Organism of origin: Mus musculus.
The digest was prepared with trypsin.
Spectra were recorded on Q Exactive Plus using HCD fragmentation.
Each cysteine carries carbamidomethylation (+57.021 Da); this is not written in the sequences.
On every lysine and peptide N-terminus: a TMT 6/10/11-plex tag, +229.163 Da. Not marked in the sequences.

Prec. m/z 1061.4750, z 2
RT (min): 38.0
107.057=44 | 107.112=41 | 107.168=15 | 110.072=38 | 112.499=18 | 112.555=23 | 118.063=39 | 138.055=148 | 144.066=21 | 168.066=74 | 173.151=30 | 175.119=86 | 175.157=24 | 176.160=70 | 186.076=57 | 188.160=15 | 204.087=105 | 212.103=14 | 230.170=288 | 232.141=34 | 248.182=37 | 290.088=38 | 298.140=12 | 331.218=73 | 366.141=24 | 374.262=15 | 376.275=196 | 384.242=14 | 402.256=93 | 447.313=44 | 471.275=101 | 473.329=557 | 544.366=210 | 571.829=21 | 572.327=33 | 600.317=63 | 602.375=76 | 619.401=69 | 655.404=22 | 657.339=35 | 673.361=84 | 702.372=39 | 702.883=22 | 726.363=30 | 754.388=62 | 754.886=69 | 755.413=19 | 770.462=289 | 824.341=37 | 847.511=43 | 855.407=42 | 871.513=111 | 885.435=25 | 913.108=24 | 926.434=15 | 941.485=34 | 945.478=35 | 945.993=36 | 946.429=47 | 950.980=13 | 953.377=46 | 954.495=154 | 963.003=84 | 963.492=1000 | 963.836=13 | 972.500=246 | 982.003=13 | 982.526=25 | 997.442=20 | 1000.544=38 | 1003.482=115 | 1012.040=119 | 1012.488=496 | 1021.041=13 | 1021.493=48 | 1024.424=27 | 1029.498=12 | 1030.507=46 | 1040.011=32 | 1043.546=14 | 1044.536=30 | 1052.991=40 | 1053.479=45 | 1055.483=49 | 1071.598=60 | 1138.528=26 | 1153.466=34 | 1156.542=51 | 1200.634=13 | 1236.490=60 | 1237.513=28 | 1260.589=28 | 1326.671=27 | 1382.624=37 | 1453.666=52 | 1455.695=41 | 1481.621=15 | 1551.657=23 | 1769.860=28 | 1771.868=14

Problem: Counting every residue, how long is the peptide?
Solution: Residue count: 15.

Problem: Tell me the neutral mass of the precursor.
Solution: 2120.935 Da, which is the difference m/z − 1.00728 multiplied by 2.

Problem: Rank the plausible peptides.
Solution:
#1 TAS[Phospho]EGS[Phospho]EAETPEAPK, secure

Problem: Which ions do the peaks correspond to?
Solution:
- cleaved tag, 230.170
- internal-PEA, 298.140
- b1, 331.218
- a2, 374.262
- y1, 376.275
- b2-H2O, 384.242
- b2, 402.256
- b3-H3PO4, 471.275
- y2, 473.329
- y3, 544.366
- b4-H3PO4, 600.317
- y4-H2O, 655.404
- b5-H3PO4, 657.339
- y5, 770.462
- b6-H3PO4, 824.341
- y6, 871.513
- b7-H3PO4, 953.377
- y7, 1000.544
- p-H3PO4^2, 1012.488
- b8-H3PO4, 1024.424
- y8, 1071.598
- b9-H3PO4, 1153.466
- y9, 1200.634
- y11-H3PO4, 1326.671
- b13-H3PO4, 1551.657

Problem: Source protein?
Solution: La-related protein 7 (Larp7, Q05CL8), residues 251 to 265.

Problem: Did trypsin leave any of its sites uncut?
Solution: Zero missed sites.